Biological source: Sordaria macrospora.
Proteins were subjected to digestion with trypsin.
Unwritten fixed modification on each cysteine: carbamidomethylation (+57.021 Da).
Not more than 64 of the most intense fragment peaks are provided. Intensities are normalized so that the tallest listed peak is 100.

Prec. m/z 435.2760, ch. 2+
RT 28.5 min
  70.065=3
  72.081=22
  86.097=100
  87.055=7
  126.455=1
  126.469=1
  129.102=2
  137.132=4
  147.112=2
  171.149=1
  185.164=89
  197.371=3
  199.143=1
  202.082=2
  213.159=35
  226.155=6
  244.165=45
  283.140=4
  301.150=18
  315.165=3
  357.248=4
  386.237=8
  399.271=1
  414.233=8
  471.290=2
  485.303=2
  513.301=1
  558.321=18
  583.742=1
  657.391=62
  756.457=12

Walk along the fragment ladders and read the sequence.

The precursor appears at m/z 435.2760 with charge 2+; its neutral mass is 868.537 Da.

y ions: C-terminus first, starting mass water plus a proton (19.018):
y1 147.112: +128.094 = K
y2 244.165: +97.053 = P
y3 357.248: +113.083 = L/I
y4 471.290: +114.042 = N
y5 558.321: +87.031 = S
y6 657.391: +99.070 = V
y7 756.457: +99.066 = V
Last y -> MH+ (whole peptide): 113.09 = L/I

b series (read from the N-terminus; start 1.007, a proton):
b2 213.159: +212.152 = a gap that could be L/I + V
b? 513.301: +300.142 = a gap that could be H + Y, or N + W
What is left from the last b ion to MH+ less water: 338.23 = residues left unassigned

The peptide that matches is IVVSNLPK, with a calculated mass of 868.538 Da. The steps do not tell L from I, so the letters chosen there are not shown by the ladders.

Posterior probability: 99%
Peak labels:
86.10  imm. L/I
185.16  a2
657.39  y6
244.17  y2
213.16  b2
72.08  imm. V
558.32  y5
301.15  VSN internal
756.46  y7
414.23  VSNL internal
87.06  imm. N
226.16  y2-H2O
283.14  VSN-H2O internal
357.25  y3
70.07  imm. P
315.17  SNL internal
147.11  y1
129.10  y1-H2O
202.08  SN internal
471.29  y4
485.30  a5
513.30  b5
199.14  VV internal
171.15  VV-CO internal